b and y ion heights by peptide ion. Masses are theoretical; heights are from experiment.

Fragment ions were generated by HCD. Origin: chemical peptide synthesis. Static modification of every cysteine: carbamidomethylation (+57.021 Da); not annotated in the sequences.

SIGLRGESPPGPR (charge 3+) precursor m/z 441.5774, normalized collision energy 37
-----
175.119[10%] [y1],
201.123[6%] [b2],
213.627[2%] [y4++],
258.145[2%] [b3],
262.153[4%] [y5++],
272.172[3%] [y2],
329.193[5%] [y3],
426.246[32%] [y4],
476.752[3%] [y9++],
523.299[15%] [y5],
533.294[3%] [y10++],
561.804[100%] [y11++],
610.331[12%] [y6],
618.346[4%] [y12++],
713.394[5%] [b7],
739.373[3%] [y7],
796.395[16%] [y8],
800.426[3%] [b8]
-----

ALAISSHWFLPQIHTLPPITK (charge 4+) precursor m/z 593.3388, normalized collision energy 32
-----
147.113[16%] [y1],
185.128[73%] [b2],
248.160[31%] [y2],
256.166[18%] [b3],
453.774[16%] [y8++],
458.297[4%] [y4],
510.316[4%] [y9++],
555.350[44%] [y5],
610.014[13%] [y15+++],
622.872[39%] [y11++],
639.024[6%] [y16+++],
668.035[29%] [y17+++],
679.414[9%] [y12++],
705.730[29%] [y18+++],
729.409[100%] [y19+++],
752.948[14%] [y13++],
767.104[6%] [y20+++],
769.482[19%] [y7],
845.988[16%] [y14++],
906.541[16%] [y8],
914.517[4%] [y15++],
1001.549[5%] [y17++],
1019.625[4%] [y9],
1244.736[6%] [y11]
-----

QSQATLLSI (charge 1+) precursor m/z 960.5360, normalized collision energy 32
-----
216.098[77%] [b2],
219.134[29%] [y2],
344.156[100%] [b3],
415.194[84%] [b4],
516.241[55%] [b5],
629.325[74%] [b6],
742.409[45%] [b7],
829.441[23%] [b8]
-----

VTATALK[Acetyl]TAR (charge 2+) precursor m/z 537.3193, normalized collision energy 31
-----
175.119[7%] [y1],
201.123[30%] [b2],
246.156[5%] [y2],
272.160[2%] [b3],
315.700[2%] [y5++],
347.204[15%] [y3],
351.219[5%] [y6++],
373.208[2%] [b4],
401.743[6%] [y7++],
444.245[2%] [b5],
517.309[30%] [y4],
630.393[45%] [y5],
701.430[54%] [y6],
802.478[58%] [y7],
873.515[100%] [y8],
974.563[28%] [y9]
-----

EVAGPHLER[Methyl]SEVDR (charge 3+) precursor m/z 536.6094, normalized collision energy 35
-----
175.119[18%] [y1],
229.118[10%] [b2],
388.206[6%] [y6++],
389.214[2%] [y3],
452.728[8%] [y7++],
509.270[28%] [y8++],
577.799[29%] [y9++],
605.289[5%] [y5],
626.326[29%] [y10++],
654.836[47%] [y11++],
690.355[100%] [y12++],
739.889[6%] [y13++]
-----